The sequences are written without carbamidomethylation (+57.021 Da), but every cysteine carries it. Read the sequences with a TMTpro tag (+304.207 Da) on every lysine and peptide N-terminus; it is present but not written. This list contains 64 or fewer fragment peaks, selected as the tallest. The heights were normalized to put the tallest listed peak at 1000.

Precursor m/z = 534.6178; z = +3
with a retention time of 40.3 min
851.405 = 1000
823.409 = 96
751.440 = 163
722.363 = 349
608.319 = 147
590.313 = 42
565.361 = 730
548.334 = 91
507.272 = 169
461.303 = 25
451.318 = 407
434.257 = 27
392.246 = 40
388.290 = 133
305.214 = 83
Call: SDTNEWNK (high, 99%)
Modified residues: only the fixed ones
Elemental formula: C57[13C]14H110N14[15N]4O23
Theoretical neutral mass: 1600.8342 Da
Mass error: -1.7 ppm
Matched intensity: 95%
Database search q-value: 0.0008
Protein match: Ankycorbin (RAI14, Q9P0K7)
Location: 11-18
Taxon: Homo sapiens
What each peak is:
y1+ +K 451.32
y2+ +N 565.36
y3+ +W 751.44
b1+ +S 392.25
b2+ +D 507.27
b3+ +T 608.32
b4+ +N 722.36
b5+ +E 851.41
y2-NH3+ 548.33
b3-H2O+ 590.31
a5+ 823.41
cleaved tag 305.21

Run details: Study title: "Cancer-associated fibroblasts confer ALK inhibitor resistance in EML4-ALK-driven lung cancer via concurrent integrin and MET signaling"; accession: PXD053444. Taxonomy: Homo sapiens. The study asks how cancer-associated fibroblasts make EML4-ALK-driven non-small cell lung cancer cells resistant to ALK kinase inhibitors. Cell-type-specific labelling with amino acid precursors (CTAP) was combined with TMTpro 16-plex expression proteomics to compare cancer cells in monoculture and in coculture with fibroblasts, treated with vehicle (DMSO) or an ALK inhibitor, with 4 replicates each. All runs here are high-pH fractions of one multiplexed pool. The sample: run type: fraction series; extract: whole proteome (no phospho-enrichment); tmt channels: vehicle (DMSO) or ALK inhibitor (AL1), monoculture or coculture with fibroblasts, 4 replicates each; fraction: 11. Peptides were generated by digestion with trypsin. Run on Q Exactive.